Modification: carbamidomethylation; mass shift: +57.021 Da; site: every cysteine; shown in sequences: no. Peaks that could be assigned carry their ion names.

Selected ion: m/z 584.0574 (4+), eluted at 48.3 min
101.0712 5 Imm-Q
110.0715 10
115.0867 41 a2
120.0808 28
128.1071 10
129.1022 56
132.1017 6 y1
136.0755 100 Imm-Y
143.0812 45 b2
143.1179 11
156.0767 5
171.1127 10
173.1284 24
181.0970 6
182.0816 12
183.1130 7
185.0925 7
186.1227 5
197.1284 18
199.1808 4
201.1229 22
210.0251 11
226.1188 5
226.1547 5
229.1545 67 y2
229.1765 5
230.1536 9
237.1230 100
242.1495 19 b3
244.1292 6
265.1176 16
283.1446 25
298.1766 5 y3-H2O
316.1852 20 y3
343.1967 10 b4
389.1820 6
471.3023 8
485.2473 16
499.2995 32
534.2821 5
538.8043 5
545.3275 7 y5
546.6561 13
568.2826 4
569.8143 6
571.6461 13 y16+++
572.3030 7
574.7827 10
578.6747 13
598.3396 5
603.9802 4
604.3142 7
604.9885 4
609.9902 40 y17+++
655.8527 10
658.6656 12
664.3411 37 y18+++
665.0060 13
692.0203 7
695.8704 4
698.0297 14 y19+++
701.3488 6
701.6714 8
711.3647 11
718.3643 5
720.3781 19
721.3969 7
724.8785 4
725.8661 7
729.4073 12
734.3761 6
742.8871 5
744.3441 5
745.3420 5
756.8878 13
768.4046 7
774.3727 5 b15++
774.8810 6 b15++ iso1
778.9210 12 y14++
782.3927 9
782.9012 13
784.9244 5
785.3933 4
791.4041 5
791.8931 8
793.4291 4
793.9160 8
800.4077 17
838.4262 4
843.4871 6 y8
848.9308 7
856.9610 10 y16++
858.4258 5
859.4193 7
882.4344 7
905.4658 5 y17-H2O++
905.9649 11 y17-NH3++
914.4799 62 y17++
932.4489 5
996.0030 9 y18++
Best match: AAVTYN[+0.9840]GVDNNKNKGQLTKSPL - very strong, 98%
Theoretical neutral mass: 2332.2023 Da | Intensity explained: 40% | Bond coverage: 12 of 21 | Taxon: Homo sapiens | Measured neutral mass: 2332.200 Da | Order not fixed by the main ion series: G7-V8, D9-K14, Q16-L17, T18-K19

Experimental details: The sample derives from Homo sapiens. The digesting enzyme was chymotrypsin. Instrument and fragmentation method: Q Exactive Plus, HCD.